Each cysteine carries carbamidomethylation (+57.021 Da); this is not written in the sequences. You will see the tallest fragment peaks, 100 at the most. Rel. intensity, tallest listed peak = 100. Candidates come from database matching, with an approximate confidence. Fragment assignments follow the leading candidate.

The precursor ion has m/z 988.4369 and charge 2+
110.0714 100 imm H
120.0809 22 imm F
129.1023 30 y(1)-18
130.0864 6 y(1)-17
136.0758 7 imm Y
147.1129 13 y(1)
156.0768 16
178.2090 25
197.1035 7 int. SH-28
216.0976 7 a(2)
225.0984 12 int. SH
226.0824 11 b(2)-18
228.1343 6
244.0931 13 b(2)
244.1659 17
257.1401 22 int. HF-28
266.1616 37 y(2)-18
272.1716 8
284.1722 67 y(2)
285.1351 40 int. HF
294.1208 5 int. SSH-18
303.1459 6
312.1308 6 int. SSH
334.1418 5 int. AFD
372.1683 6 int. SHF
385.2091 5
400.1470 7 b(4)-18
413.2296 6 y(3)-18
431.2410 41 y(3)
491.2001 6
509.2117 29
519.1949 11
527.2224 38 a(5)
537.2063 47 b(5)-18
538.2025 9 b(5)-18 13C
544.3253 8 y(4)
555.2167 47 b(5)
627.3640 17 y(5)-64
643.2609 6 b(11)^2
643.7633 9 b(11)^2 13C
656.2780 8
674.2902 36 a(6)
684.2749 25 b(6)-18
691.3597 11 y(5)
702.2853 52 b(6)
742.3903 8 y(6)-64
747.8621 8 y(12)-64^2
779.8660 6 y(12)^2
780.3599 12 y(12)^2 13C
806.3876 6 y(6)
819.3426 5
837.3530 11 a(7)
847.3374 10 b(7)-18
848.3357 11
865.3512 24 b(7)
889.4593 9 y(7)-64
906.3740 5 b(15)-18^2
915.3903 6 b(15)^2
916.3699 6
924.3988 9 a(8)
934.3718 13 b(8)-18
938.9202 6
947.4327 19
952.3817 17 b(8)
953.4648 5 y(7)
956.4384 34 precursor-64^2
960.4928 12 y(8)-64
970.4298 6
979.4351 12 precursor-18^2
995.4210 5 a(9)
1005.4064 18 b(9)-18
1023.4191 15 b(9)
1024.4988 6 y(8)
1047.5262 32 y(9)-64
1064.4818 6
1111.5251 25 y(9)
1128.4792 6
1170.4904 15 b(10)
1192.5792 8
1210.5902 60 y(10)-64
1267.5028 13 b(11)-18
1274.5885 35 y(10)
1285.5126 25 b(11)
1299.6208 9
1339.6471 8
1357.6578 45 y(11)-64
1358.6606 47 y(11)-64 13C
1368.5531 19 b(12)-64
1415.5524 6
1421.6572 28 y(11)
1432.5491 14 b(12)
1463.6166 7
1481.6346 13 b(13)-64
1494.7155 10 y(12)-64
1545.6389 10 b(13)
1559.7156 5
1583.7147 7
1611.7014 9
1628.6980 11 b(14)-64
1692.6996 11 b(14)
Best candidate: ENSSHFYSAFDM[+15.9949]IFHK
Certainty: high
Precursor error: +1.1 ppm | Explained intensity: 84% | Backbone bonds with an ion: 13 of 15

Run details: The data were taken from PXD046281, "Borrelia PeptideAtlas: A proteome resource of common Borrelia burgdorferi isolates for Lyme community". Biological source: Borreliella burgdorferi. Sample details: run type: fraction series; strain: B31-5A4; extract: total proteome, high pH reversed-phase fractionation; fraction: fraction 12.